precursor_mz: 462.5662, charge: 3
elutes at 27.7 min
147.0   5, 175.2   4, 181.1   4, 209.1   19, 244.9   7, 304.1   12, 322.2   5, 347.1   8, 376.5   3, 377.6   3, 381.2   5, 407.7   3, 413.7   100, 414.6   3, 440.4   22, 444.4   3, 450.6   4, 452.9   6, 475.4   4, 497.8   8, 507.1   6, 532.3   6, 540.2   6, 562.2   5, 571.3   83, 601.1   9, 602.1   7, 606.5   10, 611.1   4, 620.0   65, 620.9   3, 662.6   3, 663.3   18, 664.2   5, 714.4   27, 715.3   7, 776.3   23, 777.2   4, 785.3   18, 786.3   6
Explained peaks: 347.1 (y3+ +GDR) | 440.4 (y7++) | 497.8 (y8++ +D) | 571.3 (y9++ +F) | 620.0 (y10++ +P) | 413.7 (y10+++) | 244.9 (b2+ +FP) | 507.1 (b4+ +FD) | 606.5 (b10++)
Best hit: FPFDKFEKGDR - secure, 99%
Formula: C65H92N16O18
Monoisotopic mass: 1384.6776 Da
Share of listed intensity explained: 56%
Bonds covered: 6 of 10

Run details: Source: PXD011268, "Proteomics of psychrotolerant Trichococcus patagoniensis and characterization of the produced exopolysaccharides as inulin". This one is from Trichococcus patagoniensis. Proteins were digested with trypsin. MS/MS on LTQ Orbitrap, fragmentation by CID. Fragment masses are of low resolution, good to about 0.5 m/z.